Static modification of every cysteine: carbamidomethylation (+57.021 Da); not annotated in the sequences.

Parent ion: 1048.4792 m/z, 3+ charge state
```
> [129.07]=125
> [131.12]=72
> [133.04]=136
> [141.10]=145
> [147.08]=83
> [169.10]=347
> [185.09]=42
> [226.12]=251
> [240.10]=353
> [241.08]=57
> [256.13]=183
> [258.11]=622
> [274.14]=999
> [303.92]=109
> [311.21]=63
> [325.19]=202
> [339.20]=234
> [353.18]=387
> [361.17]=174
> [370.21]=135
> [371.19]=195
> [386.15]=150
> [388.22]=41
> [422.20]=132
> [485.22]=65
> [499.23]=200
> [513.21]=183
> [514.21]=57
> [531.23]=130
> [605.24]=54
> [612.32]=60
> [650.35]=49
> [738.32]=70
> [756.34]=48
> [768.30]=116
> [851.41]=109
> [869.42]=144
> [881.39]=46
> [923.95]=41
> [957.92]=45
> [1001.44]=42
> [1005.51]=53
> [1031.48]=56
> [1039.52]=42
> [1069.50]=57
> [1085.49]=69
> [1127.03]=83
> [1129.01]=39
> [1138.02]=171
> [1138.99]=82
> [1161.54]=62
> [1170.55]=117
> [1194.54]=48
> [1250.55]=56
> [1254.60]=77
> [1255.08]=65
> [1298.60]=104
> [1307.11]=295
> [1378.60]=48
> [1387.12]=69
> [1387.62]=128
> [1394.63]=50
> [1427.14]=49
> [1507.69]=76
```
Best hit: EQICPQIPVDEHDMKVDEVLYEDSPAS [fairly confident, 90%]
Modifications: only the fixed ones; Formula: C134H207N33O50S2; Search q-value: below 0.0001; Residues whose order the peaks leave open: P5-Q6, P8-V19, E22-D23, P25-S27
Peak annotations:
y3	274.14
b2	258.11
b3-H2O	353.18
b2-H2O	240.10
internal PA	169.10
y23²⁺	1307.11
internal PQ	226.12
internal PQI	339.20
internal QICP	499.23
b3	371.19
y3-H2O	256.13
b4-H2O	513.21
y4	361.17
y20²⁺	1138.02
internal CPQ	386.15
internal PA-CO	141.10
b7	869.42
imm C(cam)	133.04
b4	531.23
y24²⁺+i	1387.62
y7	768.30
b7-H2O	851.41
y23-NH3²⁺	1298.60
y26²⁺	1507.69
b6-H2O	738.32
y24²⁺	1387.12
b2-NH3	241.08
y6	605.24
b24-NH3²⁺	1427.14
internal PQIPVD	650.35
b6	756.34
y21²⁺	1194.54
y24-NH3²⁺	1378.60
y8	881.39
internal SP	185.09
y20-H2O²⁺	1129.01

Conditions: The sample material stems from Mus musculus. Sample conditions: genotype: wild type; health: healthy. Enzyme used for proteolysis: trypsin. Mass spectrometer Q Exactive HF-X, fragmentation HCD.